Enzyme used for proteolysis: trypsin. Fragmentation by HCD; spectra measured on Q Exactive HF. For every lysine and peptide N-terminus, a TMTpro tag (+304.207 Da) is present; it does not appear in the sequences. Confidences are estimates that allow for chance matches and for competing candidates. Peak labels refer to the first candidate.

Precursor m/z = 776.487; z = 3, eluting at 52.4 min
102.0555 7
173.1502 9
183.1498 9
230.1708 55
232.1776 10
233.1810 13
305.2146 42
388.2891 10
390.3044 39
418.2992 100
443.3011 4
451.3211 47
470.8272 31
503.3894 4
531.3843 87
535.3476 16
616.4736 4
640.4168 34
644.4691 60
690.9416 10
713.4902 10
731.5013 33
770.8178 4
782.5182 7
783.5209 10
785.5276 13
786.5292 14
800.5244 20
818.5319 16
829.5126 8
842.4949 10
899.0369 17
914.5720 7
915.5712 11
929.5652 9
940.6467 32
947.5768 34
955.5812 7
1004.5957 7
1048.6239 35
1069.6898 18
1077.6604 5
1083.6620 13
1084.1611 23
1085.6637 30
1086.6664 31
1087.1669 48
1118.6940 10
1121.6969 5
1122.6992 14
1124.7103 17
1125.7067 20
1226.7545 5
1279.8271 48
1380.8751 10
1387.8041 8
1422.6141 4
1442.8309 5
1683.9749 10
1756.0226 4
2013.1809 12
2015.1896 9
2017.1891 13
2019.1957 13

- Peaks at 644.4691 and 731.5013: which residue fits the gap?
  The step is 87.0322; serine (S) has residue mass 87.0320 and matches it.

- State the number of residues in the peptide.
  Its length is 13 residues.

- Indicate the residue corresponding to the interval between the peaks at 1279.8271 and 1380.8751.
  That is a gap of 101.0480, so it matches threonine (T) (residue mass 101.0477).

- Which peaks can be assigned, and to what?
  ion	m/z
y1 +K	451.32
y3 +GK	940.65
y3^2+	470.83
y4 +E	1069.69
y4^2+	535.35
y6 +PI	1279.83
y6^2+	640.42
y7 +T	1380.88
y7^2+	690.94
y10 +SSE	1683.97
y10^2+	842.49
y11^2+ +L	899.04
y12^2+ +L	955.58
b1 +L	418.30
b2 +L	531.38
b3 +L	644.47
b4 +S	731.50
b5 +S	818.53
b6 +E	947.58
b7 +T	1048.62
b10 +PIE	1387.80
b4-18	713.49
b5-18	800.52
b6-18	929.57
a1	390.30
a2	503.39
a3	616.47
prec-17^3+	770.82
internal PIEGK	829.51
immonium E	102.06
tag ion	305.21

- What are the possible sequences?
  LLLSSETPIEGKK
P(correct): 0.99